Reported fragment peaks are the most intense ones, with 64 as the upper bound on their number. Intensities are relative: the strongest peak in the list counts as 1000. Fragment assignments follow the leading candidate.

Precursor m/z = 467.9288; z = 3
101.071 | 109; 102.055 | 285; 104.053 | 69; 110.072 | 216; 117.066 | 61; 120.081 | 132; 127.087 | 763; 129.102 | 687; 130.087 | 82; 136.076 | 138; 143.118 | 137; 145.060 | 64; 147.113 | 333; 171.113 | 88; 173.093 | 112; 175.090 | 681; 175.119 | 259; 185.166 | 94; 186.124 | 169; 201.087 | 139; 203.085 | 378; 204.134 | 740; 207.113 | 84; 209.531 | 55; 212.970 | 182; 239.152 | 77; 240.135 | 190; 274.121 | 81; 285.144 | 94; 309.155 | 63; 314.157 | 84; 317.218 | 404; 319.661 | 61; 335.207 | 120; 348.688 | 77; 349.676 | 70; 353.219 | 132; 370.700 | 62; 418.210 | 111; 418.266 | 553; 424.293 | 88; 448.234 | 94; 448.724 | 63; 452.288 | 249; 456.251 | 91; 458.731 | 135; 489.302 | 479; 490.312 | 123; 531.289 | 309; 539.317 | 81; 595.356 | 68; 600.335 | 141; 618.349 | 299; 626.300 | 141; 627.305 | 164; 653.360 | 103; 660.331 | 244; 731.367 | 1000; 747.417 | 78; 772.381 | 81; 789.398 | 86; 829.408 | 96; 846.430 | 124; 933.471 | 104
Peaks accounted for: [(147.113, "y1 +K"), (204.134, "y2 +G"), (317.218, "y3 +L"), (418.266, "y4 +T"), (489.302, "y5 +A"), (618.349, "y6 +E"), (846.430, "y9 +GGN"), (933.471, "y10 +S"), (129.102, "y1-H2O"), (130.087, "y1-NH3"), (186.124, "y2-H2O"), (600.335, "y6-H2O"), (772.381, "y8-NH3"), (829.408, "y9-NH3"), (239.152, "b2-H2O"), (240.135, "b2-NH3"), (120.081, "b2-H2O++"), (353.219, "b3-NH3"), (452.288, "b4-NH3"), (539.317, "b5-NH3"), (595.356, "b6-H2O"), (653.360, "b7-NH3"), (448.234, "b9-H2O++"), (448.724, "b9-NH3++"), (101.071, "a1"), (102.055, "Imm-E")]
Sequence: QKLVSGGNEATLGK - 99%
Chemical formula: C59H104N18O21
Calculated monoisotopic mass: 1400.7623 Da
Precursor error: +1.6 ppm
Cleavages seen: 8 of 13
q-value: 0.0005
Protein: Carnitine O-palmitoyltransferase 2, mitochondrial (CPT2, A0AAA9TSV1)
Taxon: Bos taurus
Precursor neutral mass: 1400.765 Da
Order not fixed by the main ion series: Q1-V4, G6-N8

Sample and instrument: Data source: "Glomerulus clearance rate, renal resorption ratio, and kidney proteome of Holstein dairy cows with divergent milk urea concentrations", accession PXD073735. The material is from Bos taurus. Conditions of this sample: strain: German Holstein; material: kidney cortex and medulla; medium: total mixed ration, 15% crude protein. Protease for the digest: trypsin. These spectra were measured on Q Exactive HF.